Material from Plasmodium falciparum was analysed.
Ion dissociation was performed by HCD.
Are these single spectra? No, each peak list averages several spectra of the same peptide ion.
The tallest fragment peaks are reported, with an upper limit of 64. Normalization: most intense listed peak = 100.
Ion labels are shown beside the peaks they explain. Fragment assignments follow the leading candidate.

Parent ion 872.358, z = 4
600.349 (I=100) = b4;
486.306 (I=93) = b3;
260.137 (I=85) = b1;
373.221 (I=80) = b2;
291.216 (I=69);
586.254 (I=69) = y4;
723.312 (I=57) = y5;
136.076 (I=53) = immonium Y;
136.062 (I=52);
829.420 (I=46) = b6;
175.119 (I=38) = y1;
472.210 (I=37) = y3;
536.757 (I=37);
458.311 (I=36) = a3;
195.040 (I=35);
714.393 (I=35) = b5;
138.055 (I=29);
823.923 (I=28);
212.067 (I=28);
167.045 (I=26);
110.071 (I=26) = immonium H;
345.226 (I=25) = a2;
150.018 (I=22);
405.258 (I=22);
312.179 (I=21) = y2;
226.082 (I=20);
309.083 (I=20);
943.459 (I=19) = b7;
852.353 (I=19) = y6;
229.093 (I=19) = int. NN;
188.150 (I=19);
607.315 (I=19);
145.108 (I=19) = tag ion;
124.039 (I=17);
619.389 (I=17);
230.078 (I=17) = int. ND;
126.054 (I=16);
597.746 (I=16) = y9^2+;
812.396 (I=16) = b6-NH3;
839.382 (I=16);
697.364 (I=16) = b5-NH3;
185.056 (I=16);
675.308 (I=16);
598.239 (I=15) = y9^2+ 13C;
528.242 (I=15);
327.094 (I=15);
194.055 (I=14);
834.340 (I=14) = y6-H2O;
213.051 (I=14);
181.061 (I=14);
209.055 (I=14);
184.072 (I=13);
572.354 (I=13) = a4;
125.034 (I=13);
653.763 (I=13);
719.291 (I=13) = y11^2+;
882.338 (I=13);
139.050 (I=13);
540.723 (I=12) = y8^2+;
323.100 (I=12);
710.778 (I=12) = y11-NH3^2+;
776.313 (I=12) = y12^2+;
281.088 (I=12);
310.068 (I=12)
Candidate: [iTRAQ4plex]-DILNNDNENYDNENNNNENNNEHNC[Carbamidomethyl]HR (99%)
Modified residues: an iTRAQ 4-plex tag on the N-terminus and carbamidomethylation on C25; Explained intensity: 59%